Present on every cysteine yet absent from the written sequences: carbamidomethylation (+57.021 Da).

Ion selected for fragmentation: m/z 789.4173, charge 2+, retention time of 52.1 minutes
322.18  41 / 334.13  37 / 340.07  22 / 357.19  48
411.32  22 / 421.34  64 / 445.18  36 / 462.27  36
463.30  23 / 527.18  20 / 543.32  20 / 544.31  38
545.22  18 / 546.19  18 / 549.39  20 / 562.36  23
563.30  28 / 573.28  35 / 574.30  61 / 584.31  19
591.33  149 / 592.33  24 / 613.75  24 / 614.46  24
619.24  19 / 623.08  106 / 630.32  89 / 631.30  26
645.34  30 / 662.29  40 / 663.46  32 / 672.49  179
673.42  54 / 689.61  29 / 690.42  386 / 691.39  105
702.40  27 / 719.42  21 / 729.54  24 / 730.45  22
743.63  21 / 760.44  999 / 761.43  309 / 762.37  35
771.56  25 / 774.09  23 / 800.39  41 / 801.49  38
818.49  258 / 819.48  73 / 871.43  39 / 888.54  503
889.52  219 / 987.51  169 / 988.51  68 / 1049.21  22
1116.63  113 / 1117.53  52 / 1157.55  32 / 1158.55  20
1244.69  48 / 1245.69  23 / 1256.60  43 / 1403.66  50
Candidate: AYVQEVQPNQVFR 0.99
Modifications: none | Molecular formula: C71H108N20O21 | Mass error: +12.8 ppm | Share of listed intensity explained: 84% | Order not shown by the fragments: A1-V3, P8-N9
Fragment assignments:
- 322.18: y(2)
- 421.34: y(3)
- 549.39: y(4)
- 760.44: y(6)
- 888.54: y(7)
- 987.51: y(8)
- 1116.63: y(9)
- 1244.69: y(10)
- 623.08: y(10)(2+)
- 334.13: b(3)
- 462.27: b(4)
- 591.33: b(5)
- 690.42: b(6)
- 818.49: b(7)
- 1157.55: b(10)
- 1256.60: b(11)
- 1403.66: b(12)
- 645.34: y(5)-18
- 871.43: y(7)-17
- 445.18: b(4)-17
- 573.28: b(5)-18
- 574.30: b(5)-17
- 800.39: b(7)-18
- 563.30: a(5)
- 672.49: y(11)(2+) or b(6)-18
- 592.33: b(5)+i
- 691.39: b(6)+i
- 761.43: y(6)+i
- 819.48: b(7)+i
- 889.52: y(7)+i
- 988.51: y(8)+i
- 1117.53: y(9)+i
- 1158.55: b(10)+i
- 1245.69: y(10)+i

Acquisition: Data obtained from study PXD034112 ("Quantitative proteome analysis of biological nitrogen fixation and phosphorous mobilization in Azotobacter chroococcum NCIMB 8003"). Sample details: organism: Azotobacter chroococcum; strain: NCIMB 8003; material: cells. Proteins were cut into peptides with trypsin. Acquired on Orbitrap Fusion with CID. Fragment tolerance: 0.5 m/z.